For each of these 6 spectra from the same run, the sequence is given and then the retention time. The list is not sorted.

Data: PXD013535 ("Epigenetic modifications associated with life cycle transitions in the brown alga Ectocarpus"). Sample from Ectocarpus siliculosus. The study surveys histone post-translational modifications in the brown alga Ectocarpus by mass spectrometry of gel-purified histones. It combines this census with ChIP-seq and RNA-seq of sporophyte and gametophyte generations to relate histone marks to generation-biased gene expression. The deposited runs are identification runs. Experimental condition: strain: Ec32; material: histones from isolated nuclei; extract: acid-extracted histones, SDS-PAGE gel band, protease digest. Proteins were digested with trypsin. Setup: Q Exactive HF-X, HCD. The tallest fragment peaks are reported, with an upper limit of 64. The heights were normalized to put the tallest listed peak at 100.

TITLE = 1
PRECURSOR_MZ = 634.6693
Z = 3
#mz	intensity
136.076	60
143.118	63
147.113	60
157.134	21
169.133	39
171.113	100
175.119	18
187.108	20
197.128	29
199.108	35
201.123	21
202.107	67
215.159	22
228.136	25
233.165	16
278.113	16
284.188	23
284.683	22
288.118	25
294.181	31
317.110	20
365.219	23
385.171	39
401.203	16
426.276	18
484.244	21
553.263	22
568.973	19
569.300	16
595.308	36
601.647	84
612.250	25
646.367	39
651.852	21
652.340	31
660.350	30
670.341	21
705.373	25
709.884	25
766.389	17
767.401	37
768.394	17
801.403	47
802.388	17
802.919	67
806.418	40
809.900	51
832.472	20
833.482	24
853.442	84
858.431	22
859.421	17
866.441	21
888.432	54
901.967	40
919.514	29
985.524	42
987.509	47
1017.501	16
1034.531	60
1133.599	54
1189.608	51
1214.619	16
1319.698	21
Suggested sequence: VAISDNLGFGGHNAALAFK
Confidence: 0.99
Lower-ranked matches: none
Assignments: b2 at 171.11 | y18+++ at 601.65 | a2 at 143.12 | y1 at 147.11 | y16++ at 809.90 | y12 at 1189.61 | y10 at 985.52 | y18++ at 901.97 | y12++ at 595.31 | y2 at 294.18 | y3 at 365.22 | y17++ at 866.44 | y13++ at 651.85 | internal SDN at 317.11 | y15++ at 766.39
Recorded at 65.8 min

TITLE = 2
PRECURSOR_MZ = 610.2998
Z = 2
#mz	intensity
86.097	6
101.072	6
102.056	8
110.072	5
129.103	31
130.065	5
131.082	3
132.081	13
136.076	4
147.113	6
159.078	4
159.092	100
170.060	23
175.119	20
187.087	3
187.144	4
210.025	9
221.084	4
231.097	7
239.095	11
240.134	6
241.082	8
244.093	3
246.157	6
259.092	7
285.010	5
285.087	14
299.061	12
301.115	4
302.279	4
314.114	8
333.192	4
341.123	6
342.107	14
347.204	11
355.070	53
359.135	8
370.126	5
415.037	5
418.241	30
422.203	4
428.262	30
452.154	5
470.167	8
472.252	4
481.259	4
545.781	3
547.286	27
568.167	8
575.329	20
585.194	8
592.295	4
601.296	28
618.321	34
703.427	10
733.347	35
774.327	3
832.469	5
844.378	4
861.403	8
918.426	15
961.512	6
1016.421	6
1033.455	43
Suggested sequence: EEEEKFPGVR
Confidence: 0.99
Lower-ranked matches: none
Assignments: y4 at 428.26 | prec-H2O++ at 601.30 | y5 at 575.33 | y1 at 175.12 | y6 at 703.43 | b2-H2O at 241.08 | a1 at 102.06 | a2 at 231.10 | b2 at 259.09 | y8 at 961.51 | y7 at 832.47 | b3-H2O at 370.13 | y8-H2O++ at 472.25 | y8++ at 481.26 | b6-H2O at 774.33 | y9++ at 545.78
Recorded at 32.5 min

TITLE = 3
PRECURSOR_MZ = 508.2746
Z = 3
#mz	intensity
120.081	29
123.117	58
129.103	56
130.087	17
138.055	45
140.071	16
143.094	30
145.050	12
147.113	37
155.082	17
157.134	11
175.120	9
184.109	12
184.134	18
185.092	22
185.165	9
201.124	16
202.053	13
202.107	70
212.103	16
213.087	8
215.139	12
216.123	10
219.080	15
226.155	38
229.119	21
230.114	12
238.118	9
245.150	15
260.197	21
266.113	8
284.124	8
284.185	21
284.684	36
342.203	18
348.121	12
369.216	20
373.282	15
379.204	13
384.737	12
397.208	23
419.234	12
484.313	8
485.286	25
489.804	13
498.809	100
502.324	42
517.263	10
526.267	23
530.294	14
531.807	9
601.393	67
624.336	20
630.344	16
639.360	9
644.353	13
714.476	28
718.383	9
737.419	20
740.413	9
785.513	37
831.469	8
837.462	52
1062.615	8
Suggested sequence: AM(ox)ELPKPTIFFGR
Confidence: 0.99
Lower-ranked matches: none
Assignments: y7 at 837.46 | immonium F at 120.08 | y4 at 526.27 | b4-CH4SO at 397.21 | b2-CH4SO at 155.08 | b2 at 219.08 | y11-NH3++ at 644.35 | y3 at 379.20 | b3 at 348.12 | y7++ at 419.23 | y1 at 175.12 | y5 at 639.36 | y9++ at 531.81 | y6 at 740.41 | b3-CH4SO at 284.12 | y9 at 1062.62
Recorded at 63.8 min

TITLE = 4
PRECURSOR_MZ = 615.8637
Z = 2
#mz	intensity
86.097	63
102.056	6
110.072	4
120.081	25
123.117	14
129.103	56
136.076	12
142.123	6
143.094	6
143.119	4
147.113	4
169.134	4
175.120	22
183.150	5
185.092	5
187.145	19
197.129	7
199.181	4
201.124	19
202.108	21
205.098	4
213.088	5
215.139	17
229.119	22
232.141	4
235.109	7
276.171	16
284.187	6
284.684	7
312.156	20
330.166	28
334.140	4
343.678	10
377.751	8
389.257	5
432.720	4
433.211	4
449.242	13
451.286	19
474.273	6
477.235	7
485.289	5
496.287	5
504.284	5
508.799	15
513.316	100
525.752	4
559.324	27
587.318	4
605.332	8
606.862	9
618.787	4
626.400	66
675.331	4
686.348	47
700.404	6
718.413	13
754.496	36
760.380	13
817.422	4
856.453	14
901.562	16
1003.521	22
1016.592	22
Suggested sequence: LTDFKLPIQR
Confidence: 0.99
Lower-ranked matches: none
Assignments: y4 at 513.32 | y5 at 626.40 | immonium L/I at 86.10 | y6 at 754.50 | b3 at 330.17 | y9++ at 559.32 | immonium F at 120.08 | y1 at 175.12 | y8 at 1016.59 | b3-H2O at 312.16 | y7++ at 451.29 | a2 at 187.15 | b2 at 215.14 | internal FK at 276.17 | y7 at 901.56 | y8++ at 508.80 | a4 at 449.24 | b6 at 718.41 | prec-H2O++ at 606.86 | b5 at 605.33 | y6++ at 377.75 | b4 at 477.24 | b2-H2O at 197.13 | b6-H2O at 700.40 | y4-NH3 at 496.29 | internal FKL at 389.26 | internal DFKL at 504.28 | b5-H2O at 587.32
Recorded at 73.5 min

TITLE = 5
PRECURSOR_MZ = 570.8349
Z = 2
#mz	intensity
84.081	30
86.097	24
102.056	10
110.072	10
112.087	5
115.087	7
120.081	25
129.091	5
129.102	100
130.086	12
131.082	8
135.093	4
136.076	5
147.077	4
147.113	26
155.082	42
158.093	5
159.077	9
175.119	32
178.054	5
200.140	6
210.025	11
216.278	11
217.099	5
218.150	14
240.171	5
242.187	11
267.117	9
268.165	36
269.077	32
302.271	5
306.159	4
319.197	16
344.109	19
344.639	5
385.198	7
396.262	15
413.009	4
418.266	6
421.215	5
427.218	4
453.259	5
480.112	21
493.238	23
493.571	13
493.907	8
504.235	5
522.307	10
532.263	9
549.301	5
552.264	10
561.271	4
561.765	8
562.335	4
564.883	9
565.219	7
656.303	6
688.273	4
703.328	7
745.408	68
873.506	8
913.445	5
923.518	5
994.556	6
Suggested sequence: PGLKPTEVTAK
Confidence: 0.99
Lower-ranked matches: none
Assignments: y1-H2O at 129.10 | y7 at 745.41 | b2 at 155.08 | b3 at 268.17 | immonium K-NH3 at 84.08 | y1 at 147.11 | immonium L/I at 86.10 | y3 at 319.20 | b4 at 396.26 | y2 at 218.15 | y1-NH3 at 130.09 | immonium E at 102.06 | y10++ at 522.31 | y8 at 873.51 | y4 at 418.27 | b10 at 994.56 | y2-H2O at 200.14 | b9-H2O++ at 453.26 | a3 at 240.17 | b9 at 923.52 | internal PTEV at 427.22
Recorded at 26.3 min

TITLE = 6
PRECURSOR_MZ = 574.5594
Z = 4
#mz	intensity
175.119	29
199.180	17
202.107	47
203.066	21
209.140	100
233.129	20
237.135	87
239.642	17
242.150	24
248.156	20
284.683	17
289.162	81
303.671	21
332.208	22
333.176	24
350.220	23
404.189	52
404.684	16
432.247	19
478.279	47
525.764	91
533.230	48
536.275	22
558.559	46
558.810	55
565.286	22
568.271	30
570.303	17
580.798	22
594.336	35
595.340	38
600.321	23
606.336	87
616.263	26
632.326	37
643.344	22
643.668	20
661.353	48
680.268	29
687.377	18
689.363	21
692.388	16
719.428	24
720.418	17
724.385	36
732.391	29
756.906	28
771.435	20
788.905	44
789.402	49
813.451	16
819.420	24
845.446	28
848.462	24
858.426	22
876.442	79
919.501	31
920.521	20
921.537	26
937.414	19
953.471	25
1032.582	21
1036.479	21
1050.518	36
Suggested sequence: HVLQQLEALKVVEKM(ox)EN(deam)GGR
Confidence: 0.99
Lower-ranked matches: none
Assignments: a2 at 209.14 | b5 at 606.34 | b2 at 237.14 | y3 at 289.16 | prec-CH4SO++++ isotope at 558.81 | y4 at 404.19 | y14++ isotope at 789.40 | y5 at 533.23 | b4 at 478.28 | prec-CH4SO++++ at 558.56 | y14++ at 788.91 | y11++ at 632.33 | y13++ at 724.39 | b8 at 919.50 | y10++ at 568.27 | y1 at 175.12 | y6 at 680.27 | y14-CH4SO++ at 756.91 | y15++ at 845.45 | b7 at 848.46 | internal LQ at 242.15 | b6 at 719.43 | y11-CH4SO++ at 600.32 | b3 at 350.22 | y10-CH4SO++ at 536.28 | b3-H2O at 332.21 | y9 at 1036.48 | b5++ at 303.67 | b9 at 1032.58 | y8 at 937.41 | b4++ at 239.64 | prec-NH3++++ at 570.30 | y13-CH4SO++ at 692.39 | y7++ at 404.68 | y15-CH4SO++ at 813.45
Recorded at 52.4 min